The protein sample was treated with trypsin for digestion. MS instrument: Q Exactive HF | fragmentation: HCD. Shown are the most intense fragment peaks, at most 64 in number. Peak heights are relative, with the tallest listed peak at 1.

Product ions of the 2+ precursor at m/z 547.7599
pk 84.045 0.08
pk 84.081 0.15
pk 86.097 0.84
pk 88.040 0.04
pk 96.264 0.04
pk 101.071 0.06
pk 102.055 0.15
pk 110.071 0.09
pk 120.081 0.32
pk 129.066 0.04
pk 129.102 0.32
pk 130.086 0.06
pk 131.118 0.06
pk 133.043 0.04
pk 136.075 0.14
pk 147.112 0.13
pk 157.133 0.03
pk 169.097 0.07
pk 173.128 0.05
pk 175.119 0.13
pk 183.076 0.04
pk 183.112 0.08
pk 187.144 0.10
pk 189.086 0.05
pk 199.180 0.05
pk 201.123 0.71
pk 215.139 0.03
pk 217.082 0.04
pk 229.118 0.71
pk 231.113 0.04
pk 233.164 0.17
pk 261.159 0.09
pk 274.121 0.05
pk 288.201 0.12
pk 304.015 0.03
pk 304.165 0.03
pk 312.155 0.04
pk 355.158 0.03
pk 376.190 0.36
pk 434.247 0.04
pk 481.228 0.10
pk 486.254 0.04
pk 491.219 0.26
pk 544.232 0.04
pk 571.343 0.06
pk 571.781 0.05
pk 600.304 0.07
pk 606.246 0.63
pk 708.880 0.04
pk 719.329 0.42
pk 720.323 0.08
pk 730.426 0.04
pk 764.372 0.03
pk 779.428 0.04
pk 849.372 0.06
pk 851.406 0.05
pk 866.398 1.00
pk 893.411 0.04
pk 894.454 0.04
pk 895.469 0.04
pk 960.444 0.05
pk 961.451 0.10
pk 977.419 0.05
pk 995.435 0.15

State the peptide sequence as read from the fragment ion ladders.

The precursor at m/z 547.7599, charge 2+, has a neutral mass of 1093.505 Da.

y fragments, read from the C-terminus, starting with one water and one proton (19.018):
y1 175.119: +156.101 = R
y(n) 491.219: +316.100 = an open gap
y(n) 606.246: +115.027 = D
y(n) 866.398: +260.152 = possibly F + L/I
y(n) 995.435: +129.037 = E
The whole peptide (MH+) lies 99.08 above the last y ion, matching V

Reading the b ions from the N-terminus, with a proton (1.007) as the start:
b2 229.118: +228.111 = possibly D + L/I, or E + V, or M + P
b3 376.190: +147.072 = F
b(n) 719.329: +343.139 = an open gap
From the end of the b ladder to the whole peptide (MH+, less water): 357.17 = an open gap

Across the two ladders, b 376.190 to the complement of y 606.246: 113.08 = L/I
Across the two ladders, b 719.329 to the complement of y 491.219: 115.03 = D
Across the two ladders, b 719.329 to the complement of y 175.119: 201.07 = possibly N + S

These singly charged ions give only part of the sequence: VEFLDD{201.07}R. L stands for leucine or isoleucine, which have the same mass.

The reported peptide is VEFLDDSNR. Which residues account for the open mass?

201.07 Da is SN, whose residues add up to 201.075.
The peptide's calculated mass is 1093.504 Da.

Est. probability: 99%
Peaks accounted for:
- 866.398: y7
- 86.097: L/I immonium
- 201.123: a2
- 229.118: b2
- 606.246: y5
- 719.329: b6
- 376.190: b3
- 120.081: F immonium
- 491.219: y4
- 233.164: internal FL-CO
- 995.435: y8
- 102.055: E immonium
- 175.119: y1
- 261.159: internal FL
- 84.045: E-H2O immonium
- 849.372: y7-NH3
- 977.419: y8-H2O
- 88.040: D immonium